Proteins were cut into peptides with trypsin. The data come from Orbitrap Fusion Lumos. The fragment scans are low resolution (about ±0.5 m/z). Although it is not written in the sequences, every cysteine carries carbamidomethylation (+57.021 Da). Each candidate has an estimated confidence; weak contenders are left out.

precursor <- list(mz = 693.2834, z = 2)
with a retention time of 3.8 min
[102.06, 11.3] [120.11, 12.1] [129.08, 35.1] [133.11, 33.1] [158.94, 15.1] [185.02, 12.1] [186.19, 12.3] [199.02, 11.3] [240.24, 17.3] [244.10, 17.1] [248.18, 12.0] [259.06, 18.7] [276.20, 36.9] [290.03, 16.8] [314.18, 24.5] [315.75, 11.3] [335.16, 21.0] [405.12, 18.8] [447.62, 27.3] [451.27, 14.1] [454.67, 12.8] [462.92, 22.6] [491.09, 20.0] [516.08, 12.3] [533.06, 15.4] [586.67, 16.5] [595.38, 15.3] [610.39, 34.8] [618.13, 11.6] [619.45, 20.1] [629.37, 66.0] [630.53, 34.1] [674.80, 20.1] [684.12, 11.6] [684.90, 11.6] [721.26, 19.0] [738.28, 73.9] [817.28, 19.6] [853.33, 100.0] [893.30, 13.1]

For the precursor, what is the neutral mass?
M = (m/z − 1.00728) × 2 = 1384.552 Da.

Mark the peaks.
- 335.16: y2
- 610.39: y4
- 738.28: y5
- 853.33: y6
- 276.20: b2
- 405.12: b3
- 533.06: b4
- 721.26: y5-NH3
- 516.08: b4-NH3
- 248.18: a2
- 684.12: parent-H2O++
- 120.11: F immonium

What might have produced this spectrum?
DCEKDQFQCR
Est. probability: 99%